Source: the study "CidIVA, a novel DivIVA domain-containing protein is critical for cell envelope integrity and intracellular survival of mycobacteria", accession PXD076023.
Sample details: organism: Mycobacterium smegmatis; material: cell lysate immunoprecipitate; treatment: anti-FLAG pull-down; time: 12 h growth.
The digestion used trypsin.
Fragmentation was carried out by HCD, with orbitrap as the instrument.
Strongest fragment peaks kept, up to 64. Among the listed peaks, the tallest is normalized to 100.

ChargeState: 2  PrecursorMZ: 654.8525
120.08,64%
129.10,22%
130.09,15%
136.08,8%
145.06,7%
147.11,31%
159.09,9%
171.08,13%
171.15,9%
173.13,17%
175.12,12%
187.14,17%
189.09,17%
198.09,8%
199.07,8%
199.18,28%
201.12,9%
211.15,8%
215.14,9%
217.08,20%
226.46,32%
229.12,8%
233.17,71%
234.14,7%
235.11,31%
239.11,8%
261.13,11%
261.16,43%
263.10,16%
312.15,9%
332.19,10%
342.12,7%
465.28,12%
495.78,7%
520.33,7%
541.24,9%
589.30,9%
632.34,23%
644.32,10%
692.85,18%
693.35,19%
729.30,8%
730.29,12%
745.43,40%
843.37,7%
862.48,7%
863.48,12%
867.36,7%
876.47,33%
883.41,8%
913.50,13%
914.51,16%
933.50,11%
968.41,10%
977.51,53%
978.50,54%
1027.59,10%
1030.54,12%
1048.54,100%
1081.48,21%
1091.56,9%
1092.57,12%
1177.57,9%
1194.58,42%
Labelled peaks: {"120.08": "imm F", "175.12": "y1", "233.17": "a2", "261.16": "b2", "332.19": "b3", "589.30": "y10-18^2+", "632.34": "y5", "745.43": "y6", "876.47": "y7", "977.51": "y8", "978.50": "y8 iso1", "1030.54": "y9-18", "1048.54": "y9"}
Interpretation: LFATMLNTLER (firm, 99%)
Modified residues: none | Precursor error: -0.2 ppm | Intensity explained: 44% | Precursor neutral mass: 1307.690 Da | Order taken from the database: L1-F2, N7-E10